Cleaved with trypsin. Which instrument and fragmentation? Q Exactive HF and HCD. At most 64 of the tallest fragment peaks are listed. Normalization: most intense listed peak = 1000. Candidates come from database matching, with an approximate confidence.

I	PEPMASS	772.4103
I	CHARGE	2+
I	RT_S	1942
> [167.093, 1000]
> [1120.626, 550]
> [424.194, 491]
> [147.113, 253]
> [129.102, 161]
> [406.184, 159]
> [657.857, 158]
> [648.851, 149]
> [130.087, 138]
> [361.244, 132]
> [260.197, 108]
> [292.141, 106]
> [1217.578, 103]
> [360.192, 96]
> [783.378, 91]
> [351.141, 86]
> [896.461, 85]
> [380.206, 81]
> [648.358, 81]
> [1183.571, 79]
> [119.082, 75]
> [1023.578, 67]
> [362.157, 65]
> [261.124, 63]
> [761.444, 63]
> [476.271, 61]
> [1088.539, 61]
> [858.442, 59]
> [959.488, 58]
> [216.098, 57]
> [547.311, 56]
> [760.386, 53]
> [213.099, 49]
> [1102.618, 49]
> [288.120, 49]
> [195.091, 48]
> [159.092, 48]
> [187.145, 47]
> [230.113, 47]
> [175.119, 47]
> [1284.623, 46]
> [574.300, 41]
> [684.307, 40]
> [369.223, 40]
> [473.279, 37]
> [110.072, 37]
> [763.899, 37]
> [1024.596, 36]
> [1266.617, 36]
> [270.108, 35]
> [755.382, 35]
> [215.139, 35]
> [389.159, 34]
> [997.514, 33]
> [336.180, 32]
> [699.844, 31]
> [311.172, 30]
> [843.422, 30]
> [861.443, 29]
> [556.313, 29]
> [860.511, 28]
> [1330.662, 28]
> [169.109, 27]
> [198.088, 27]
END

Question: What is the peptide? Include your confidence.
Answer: TQH[+57.0215]PYVLTADTLK, probable, 90%

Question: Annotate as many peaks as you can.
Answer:
1120.626	y10
424.194	b3
147.113	y1
129.102	y1-H2O
406.184	b3-H2O
657.857	y11 2+
648.851	y11-H2O 2+
130.087	y1-NH3
361.244	y3
260.197	y2
292.141	internal H[+57.0215]P
360.192	internal PYV
783.378	b6
896.461	b7
648.358	y6
1183.571	b10
1023.578	y9
261.124	internal PY
761.444	y7
476.271	y4
547.311	y5
1102.618	y10-H2O
288.120	internal TAD
187.145	internal LT-CO
230.113	b2
1284.623	b11
684.307	b5
473.279	internal PYVL
110.072	imm(H)
763.899	prec-NH3 2+
1266.617	b11-H2O
270.108	internal TAD-H2O
755.382	a6
215.139	internal LT
997.514	b8
860.511	y8

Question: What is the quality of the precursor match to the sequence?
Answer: The mass error is +1.2 ppm, as the calculated m/z is 772.4094.

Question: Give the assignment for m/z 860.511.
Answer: That's y8 at m/z 860.511, in other words the last 8 residues (VLTADTLK), charge 1+.

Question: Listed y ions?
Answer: y1, y2, y3, y4, y5, y6, y7, y8, y9, y10 and y11.

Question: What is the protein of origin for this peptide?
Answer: Collagen alpha-3(VI) chain (COL6A3, A0A8D0XST9), residues 1918 to 1930; number of other genes with the same peptide: 96.